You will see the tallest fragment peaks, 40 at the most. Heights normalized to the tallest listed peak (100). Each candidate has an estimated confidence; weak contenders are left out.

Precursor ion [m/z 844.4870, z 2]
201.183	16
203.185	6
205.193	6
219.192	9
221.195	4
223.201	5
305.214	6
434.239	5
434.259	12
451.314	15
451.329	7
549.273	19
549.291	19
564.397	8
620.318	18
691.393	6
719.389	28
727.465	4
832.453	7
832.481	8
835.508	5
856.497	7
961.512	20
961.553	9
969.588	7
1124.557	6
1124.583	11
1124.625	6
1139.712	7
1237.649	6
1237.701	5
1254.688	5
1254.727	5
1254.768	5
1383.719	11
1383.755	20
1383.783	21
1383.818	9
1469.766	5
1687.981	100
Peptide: [iTRAQ8plex]-EDAVLEYLK[iTRAQ8plex]
Certainty: near certain
Not ruled out: n/a
Modified residues: an iTRAQ 8-plex tag on the N-terminus and an iTRAQ 8-plex tag on K9 | Elemental formula: C63[13C]14H126N16[15N]2O23 | Calculated monoisotopic mass: 1686.9654 Da | Explained intensity: 61% | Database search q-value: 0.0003 | Measured neutral mass: 1686.959 Da | Stretches of unproven order: none
Explained peaks:
cleaved tag	305.21
b_1	434.26
y_1	451.31
b_2	549.29
y_2	564.40
b_3	620.32
a_4	691.39
b_4	719.39
y_3	727.47
b_5	832.48
y_4	856.50
b_6	961.51
y_5	969.59
b_7	1124.58
y_7	1139.71
b_8	1237.65
y_8-NH3	1237.70
y_8	1254.73
prec	1687.98

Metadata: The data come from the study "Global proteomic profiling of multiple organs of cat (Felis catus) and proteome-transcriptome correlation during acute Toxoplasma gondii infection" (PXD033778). The sample was sourced from Felis catus. Conditions of this sample: time: 7 days post-infection. Proteins were digested with trypsin. Run on TripleTOF 5600.